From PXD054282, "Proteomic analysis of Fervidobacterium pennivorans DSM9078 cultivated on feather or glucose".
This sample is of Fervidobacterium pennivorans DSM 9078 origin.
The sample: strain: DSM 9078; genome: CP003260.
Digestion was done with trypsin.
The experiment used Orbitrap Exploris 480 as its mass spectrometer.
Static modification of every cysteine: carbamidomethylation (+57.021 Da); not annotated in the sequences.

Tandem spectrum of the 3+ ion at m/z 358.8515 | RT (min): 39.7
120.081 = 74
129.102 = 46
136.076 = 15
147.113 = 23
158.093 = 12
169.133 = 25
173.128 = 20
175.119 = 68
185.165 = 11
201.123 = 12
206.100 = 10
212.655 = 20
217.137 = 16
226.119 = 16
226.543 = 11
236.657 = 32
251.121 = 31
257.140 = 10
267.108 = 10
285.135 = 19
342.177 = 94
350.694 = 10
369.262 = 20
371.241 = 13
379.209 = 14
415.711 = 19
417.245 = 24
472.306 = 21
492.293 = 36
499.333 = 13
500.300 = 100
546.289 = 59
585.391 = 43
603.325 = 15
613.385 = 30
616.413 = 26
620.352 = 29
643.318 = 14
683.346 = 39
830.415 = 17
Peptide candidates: {"IMFHELER": "99%"}
Modifications: none | Intensity explained: 38% | Bond coverage: 5 of 7 | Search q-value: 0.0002 | Protein: Domain HDIG-containing protein (Ferpe_0202, H9UA10) | Residues: 261-268 | Taxon: Fervidobacterium pennivorans | Measured neutral mass: 1073.533 Da
Explained peaks: imm(F) (120.081), y1-NH3 (158.093), y1 (175.119), a2 (217.137), y5²⁺ (342.177), y6²⁺ (415.711), y3 (417.245), y4 (546.289), y5 (683.346), y6 (830.415)